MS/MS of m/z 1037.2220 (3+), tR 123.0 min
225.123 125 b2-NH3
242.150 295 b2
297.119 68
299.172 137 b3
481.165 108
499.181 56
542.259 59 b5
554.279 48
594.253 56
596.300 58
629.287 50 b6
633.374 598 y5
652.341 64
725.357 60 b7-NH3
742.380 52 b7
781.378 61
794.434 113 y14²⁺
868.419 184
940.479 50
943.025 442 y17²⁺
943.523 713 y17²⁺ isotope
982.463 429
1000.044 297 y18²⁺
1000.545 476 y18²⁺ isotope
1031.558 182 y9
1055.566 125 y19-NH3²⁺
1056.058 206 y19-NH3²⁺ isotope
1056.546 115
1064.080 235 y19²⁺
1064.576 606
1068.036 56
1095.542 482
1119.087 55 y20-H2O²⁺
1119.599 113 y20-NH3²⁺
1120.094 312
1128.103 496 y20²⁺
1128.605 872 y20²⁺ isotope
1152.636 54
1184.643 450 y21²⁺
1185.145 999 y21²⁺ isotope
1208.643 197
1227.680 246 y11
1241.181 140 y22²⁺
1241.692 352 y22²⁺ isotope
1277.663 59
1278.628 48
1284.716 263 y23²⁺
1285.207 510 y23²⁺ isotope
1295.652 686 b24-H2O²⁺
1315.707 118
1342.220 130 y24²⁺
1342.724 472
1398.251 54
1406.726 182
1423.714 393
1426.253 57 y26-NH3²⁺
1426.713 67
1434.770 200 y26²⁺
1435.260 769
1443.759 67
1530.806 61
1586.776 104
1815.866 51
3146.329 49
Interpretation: LQGQDSLLQQNPSLGFRPVPSVDMTLIR (0.99)
Modified residues: none | Monoisotopic mass: 3108.6390 Da | Cleavages seen: 14 of 27 | Source protein: ATP1B (MEDL_16794, A0A8S3R2X9)

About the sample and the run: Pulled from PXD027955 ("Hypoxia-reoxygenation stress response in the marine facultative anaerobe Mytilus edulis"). In terms of species, the sample is from Mytilus edulis. The sample: material: digestive gland mitochondria; extract: phosphoprotein enrichment; treatment: hypoxia-reoxygenation (10 min anoxia, 15 min reoxygenation). For digestion, trypsin was used. Instrument used: Q Exactive.